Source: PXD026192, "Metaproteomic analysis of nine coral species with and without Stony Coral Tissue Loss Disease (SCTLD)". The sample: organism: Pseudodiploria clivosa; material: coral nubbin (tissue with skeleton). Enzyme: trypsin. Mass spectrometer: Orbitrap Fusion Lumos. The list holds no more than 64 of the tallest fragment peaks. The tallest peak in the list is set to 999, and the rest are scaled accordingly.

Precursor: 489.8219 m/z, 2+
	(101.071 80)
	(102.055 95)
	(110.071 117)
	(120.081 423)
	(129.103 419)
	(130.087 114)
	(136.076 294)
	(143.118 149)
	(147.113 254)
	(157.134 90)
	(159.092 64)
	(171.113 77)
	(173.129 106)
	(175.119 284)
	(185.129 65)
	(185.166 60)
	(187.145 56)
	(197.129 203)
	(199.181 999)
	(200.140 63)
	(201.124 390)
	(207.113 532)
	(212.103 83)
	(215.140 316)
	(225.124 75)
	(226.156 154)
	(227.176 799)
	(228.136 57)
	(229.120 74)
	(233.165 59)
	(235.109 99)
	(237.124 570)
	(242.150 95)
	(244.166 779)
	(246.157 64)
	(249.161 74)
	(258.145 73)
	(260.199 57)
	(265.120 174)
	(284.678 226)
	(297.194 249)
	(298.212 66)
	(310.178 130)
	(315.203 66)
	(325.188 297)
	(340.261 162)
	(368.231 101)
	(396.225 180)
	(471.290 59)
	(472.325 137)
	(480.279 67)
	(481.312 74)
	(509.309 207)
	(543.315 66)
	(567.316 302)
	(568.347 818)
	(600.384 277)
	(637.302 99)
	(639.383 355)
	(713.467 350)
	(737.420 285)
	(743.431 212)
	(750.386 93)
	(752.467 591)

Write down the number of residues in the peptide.
A total of 10 residues.

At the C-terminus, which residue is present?
Lysine (K).

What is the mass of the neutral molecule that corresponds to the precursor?
Mass (neutral) 977.629 Da, computed as (m/z − 1.00728) × 2.

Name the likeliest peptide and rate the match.
- LLLAPGGIPK (confidence 0.99)

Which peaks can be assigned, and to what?
147.113: y1
244.166: y2
471.290: y5
568.347: y6
284.678: y6^2
639.383: y7
752.467: y8
227.176: b2
340.261: b3
129.103: y1-H2O
130.087: y1-NH3
226.156: y2-H2O
199.181: a2
481.312: precursor-NH3^2
212.103: int PGG
228.136: int GGI
298.212: int LLA
325.188: int PGGI

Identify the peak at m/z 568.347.
m/z 568.347 is labelled y6, which refers to the last 6 residues (PGGIPK), charge 1+.

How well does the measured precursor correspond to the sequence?
Theory gives m/z 489.8210; the error is then +1.9 ppm.

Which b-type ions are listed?
b2 and b3.

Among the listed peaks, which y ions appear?
y1, y2, y5, y6, y7 and y8.